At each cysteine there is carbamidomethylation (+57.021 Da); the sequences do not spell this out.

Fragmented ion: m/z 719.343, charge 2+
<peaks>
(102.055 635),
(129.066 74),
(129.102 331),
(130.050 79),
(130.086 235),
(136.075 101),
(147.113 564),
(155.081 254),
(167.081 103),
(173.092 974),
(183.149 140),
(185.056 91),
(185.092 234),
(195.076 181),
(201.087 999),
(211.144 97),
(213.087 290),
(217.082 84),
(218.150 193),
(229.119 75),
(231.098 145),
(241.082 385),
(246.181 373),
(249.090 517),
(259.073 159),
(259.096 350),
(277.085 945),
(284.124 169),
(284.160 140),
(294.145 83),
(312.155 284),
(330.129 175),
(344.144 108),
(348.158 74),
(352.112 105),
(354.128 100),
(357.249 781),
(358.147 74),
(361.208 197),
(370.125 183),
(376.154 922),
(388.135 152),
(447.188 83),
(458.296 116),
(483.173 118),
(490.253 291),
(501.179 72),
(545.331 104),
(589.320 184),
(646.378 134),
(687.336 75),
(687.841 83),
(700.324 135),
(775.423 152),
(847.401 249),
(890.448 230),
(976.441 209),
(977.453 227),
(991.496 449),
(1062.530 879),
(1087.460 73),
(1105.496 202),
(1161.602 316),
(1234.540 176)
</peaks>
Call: M[+15.9949]EVATDETSTPIK
Match confidence: confident
Modifications: oxidation on M1
Chemical formula: C59H100N14O25S
Theoretical neutral mass: 1436.6705 Da
Share of listed intensity explained: 60%
Bonds covered: 10 of 12
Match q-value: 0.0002
Protein's organism: Chlorella vulgaris
Precursor neutral mass: 1436.671 Da
Stretches of unproven order: M1-E2, P11-I12
What each peak is: 102.055 imm(E), 129.102 y1-H2O, 130.086 y1-NH3, 147.113 y1, 155.081 internal AT-H2O, 173.092 internal AT, 183.149 internal PI-CO, 211.144 internal PI, 213.087 b2-CH4SO, 217.082 internal TD, 229.119 internal EV, 231.098 internal ET, 249.090 a2, 259.073 b2-H2O, 277.085 b2, 312.155 b3-CH4SO, 348.158 a3, 357.249 y3, 358.147 b3-H2O, 376.154 b3, 447.188 b4, 458.296 y4, 545.331 y5, 646.378 y6, 775.423 y7, 890.448 y8, 991.496 y9, 1062.530 y10, 1161.602 y11

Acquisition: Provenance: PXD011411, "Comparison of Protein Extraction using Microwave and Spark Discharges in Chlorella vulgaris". The sample was sourced from Chlorella vulgaris. Sample details: material: whole cells; treatment: spark discharge; extract: pellet; time: directly processed. The proteins underwent trypsin digestion. The spectra come from Q Exactive, and fragmentation was by HCD.